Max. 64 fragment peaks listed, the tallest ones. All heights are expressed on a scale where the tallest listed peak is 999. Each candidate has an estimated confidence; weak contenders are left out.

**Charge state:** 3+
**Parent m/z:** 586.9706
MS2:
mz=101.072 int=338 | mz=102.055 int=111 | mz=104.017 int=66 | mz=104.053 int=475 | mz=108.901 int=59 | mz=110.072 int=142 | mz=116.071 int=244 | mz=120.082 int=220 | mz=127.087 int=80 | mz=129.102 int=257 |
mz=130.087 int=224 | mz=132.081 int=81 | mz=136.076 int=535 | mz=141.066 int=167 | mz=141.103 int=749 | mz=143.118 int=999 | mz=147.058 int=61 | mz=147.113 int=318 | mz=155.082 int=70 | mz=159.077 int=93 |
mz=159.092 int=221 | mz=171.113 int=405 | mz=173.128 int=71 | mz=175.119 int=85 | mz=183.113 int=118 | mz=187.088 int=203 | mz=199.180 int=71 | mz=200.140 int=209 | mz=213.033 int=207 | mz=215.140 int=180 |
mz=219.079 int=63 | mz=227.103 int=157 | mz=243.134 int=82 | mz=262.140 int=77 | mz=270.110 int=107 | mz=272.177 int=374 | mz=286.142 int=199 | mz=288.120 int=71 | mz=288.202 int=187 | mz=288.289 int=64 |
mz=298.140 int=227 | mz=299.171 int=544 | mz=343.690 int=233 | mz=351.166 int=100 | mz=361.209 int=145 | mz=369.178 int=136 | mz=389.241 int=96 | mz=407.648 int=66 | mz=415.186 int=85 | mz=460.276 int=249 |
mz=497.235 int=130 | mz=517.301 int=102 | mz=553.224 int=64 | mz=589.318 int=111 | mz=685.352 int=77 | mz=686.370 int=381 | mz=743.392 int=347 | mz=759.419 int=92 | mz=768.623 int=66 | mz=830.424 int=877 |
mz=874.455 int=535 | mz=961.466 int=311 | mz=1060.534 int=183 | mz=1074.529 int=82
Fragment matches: no ion series assigned
Candidate peptides: unassigned

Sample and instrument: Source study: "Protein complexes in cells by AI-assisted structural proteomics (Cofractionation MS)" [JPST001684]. Species: Bacillus subtilis subsp. subtilis str. 168. The sample: strain: 168. The peptides come from proteins digested with trypsin. Data acquired on Q Exactive.